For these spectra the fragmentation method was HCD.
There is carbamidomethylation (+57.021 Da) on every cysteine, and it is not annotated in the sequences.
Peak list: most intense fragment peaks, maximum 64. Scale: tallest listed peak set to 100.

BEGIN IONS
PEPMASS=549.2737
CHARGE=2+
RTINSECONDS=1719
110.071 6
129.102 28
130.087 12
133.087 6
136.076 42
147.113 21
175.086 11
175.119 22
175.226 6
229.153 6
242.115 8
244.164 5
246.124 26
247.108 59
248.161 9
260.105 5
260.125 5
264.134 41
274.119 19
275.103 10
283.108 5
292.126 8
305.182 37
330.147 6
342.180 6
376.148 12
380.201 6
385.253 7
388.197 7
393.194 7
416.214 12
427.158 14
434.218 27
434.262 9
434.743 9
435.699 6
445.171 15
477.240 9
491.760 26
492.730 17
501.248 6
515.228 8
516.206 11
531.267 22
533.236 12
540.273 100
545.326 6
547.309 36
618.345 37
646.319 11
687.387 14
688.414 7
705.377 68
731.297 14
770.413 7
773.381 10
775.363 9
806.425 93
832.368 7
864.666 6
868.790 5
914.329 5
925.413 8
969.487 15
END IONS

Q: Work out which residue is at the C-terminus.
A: Lysine, K.

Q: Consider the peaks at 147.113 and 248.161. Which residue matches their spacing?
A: The spacing of 101.048 matches threonine (T), whose residue mass is 101.048.

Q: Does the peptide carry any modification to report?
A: Nope.

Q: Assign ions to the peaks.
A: [(147.113, "y1 +K"), (248.161, "y2 +T"), (305.182, "y3 +G"), (547.309, "y5 +IE"), (618.345, "y6 +A"), (705.377, "y7 +S"), (806.425, "y8 +T"), (969.487, "y9 +Y"), (292.126, "b2 +QY"), (129.102, "y1-H2O"), (130.087, "y1-NH3"), (416.214, "y4-H2O"), (274.119, "b2-H2O"), (275.103, "b2-NH3"), (376.148, "b3-NH3"), (533.236, "b5-H2O"), (646.319, "b6-H2O"), (775.363, "b7-H2O"), (264.134, "a2"), (540.273, "parent-H2O 2+"), (242.115, "int(TSA-H2O)"), (260.125, "int(TSA)"), (136.076, "Imm-Y")]

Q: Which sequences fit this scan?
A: QYTSAIEGTK - 90%

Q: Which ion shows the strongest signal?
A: mz=540.273; ion=parent-H2O 2+; description=the whole peptide after loss of water